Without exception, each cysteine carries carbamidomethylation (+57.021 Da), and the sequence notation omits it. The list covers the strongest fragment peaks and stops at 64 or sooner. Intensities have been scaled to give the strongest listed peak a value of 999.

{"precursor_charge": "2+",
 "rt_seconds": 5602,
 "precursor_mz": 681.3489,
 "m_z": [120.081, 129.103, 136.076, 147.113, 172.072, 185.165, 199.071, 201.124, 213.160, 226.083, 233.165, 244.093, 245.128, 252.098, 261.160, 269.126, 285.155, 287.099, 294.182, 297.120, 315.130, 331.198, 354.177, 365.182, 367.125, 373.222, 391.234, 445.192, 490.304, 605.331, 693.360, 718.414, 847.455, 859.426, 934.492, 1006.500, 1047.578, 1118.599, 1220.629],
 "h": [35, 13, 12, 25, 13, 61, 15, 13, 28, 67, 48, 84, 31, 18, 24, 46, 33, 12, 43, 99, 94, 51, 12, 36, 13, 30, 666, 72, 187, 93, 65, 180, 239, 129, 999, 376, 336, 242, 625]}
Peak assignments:
| m/z | ion |
|---|---|
| 147.113 | y1 |
| 294.182 | y2 |
| 391.234 | y3 |
| 490.304 | y4 |
| 605.331 | y5 |
| 718.414 | y6 |
| 847.455 | y7 |
| 934.492 | y8 |
| 1047.578 | y9 |
| 244.093 | b2 |
| 315.130 | b3 |
| 129.103 | y1-H2O |
| 373.222 | y3-H2O |
| 226.083 | b2-H2O |
| 297.120 | b3-H2O |
| 201.124 | internal LS |
| 245.128 | internal PF |
| 445.192 | internal SELD |
| 120.081 | imm. F |
Best hit: ENALSELDVPFK
Match confidence: 0.99
Calculated monoisotopic mass: 1360.6874 Da
Matched intensity: 64%
Bonds covered: 10 of 11
From protein: Intermembrane lipid transfer protein VPS13C (VPS13C, Q709C8)
Residues: 45-56
Neutral mass: 1360.683 Da

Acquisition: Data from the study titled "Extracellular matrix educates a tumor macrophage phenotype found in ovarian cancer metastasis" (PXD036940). The biological material was derived from Homo sapiens. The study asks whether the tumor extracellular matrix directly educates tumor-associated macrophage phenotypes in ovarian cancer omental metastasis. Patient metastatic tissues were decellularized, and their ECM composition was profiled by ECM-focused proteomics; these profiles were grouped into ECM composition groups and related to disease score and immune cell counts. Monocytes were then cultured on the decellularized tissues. Sample conditions: clinical group: ovarian cancer metastasis; extract: ECM enrichment, urea solubilization, trypsin digest. The digest was prepared with trypsin. The instrument used was Q Exactive.